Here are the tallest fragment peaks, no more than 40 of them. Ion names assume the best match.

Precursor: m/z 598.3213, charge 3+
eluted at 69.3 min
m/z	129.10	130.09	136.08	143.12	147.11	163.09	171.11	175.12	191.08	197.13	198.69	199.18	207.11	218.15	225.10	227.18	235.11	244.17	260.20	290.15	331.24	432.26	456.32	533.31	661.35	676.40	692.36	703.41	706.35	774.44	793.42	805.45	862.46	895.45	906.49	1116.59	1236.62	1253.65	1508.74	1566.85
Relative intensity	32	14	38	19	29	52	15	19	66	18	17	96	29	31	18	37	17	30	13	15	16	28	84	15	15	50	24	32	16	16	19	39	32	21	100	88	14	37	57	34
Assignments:
129.10: y1-H2O
130.09: y1-NH3
136.08: immonium Y
147.11: y1
207.11: a2
235.11: b2
244.17: y2
692.36: y6
805.45: y7
862.46: y8
Proposed sequence: AYNVGALELGLGYDLPK
Confidence: probable
Modifications: none
Monoisotopic mass: 1791.9407 Da
Precursor error: +0.8 ppm
Matched intensity: 21%
Bond coverage: 6 of 16
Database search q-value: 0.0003
Order not shown by the fragments: A1-Y2, N3-L9, G12-L15
Likely also present: IILLSHGGVEINSEIAK, charge 3, m/z 598.35; its peaks: y2 218.15, b2 227.18, y3 331.24, y6 661.35, y7 774.44, y11 1116.59, y12 1253.65, y15 1566.85

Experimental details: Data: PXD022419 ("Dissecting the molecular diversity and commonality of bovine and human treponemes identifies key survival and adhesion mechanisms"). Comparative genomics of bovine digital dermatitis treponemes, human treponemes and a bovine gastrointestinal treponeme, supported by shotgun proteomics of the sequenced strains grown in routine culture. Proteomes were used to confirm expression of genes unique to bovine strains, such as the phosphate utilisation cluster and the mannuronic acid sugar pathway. Conditions of this sample: organism: Treponema phagedenis; material: cell pellet. The digesting enzyme was trypsin. MS used: Q Exactive.